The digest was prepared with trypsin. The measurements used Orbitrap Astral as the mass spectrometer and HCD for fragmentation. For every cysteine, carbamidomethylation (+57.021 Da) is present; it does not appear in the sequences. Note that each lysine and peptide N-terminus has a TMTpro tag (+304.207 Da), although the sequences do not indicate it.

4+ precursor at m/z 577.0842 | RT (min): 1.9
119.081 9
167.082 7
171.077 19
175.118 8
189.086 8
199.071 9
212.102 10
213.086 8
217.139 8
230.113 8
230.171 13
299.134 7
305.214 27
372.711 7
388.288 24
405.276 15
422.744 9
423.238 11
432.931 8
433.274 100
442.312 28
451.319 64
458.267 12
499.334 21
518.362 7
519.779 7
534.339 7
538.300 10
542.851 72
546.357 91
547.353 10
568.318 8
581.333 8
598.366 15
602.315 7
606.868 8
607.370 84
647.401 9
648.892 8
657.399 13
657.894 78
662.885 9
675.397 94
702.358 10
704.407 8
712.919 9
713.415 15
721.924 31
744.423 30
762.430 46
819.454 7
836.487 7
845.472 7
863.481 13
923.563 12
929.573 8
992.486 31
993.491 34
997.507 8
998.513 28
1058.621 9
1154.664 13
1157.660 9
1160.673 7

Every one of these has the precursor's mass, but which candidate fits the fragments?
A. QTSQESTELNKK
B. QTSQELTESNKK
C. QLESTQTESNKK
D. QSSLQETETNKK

Choice C, QLESTQTESNKK. The counts of b and y ions that match are 4 for A, 7 for B, 12 for C and 4 for D.

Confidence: 99%
Fragment annotation: 171.08 int(ST-H2O); 189.09 int(ST); 212.10 int(TQ-H2O); 230.11 int(TQ); 305.21 tag ion; 405.28 a1; 433.27 b1; 442.31 y2²⁺; 451.32 y1; 499.33 y3²⁺; 518.36 a2; 534.34 y4-NH3²⁺; 542.85 y4²⁺; 546.36 b2; 547.35 int(NK); 598.37 y5-H2O²⁺; 607.37 y5²⁺; 647.40 a3; 648.89 y6-H2O²⁺; 657.89 y6²⁺; 675.40 b3; 712.92 y7-H2O²⁺; 713.42 y7-NH3²⁺; 721.92 y7²⁺; 744.42 b4-H2O; 762.43 b4; 845.47 b5-H2O; 863.48 b5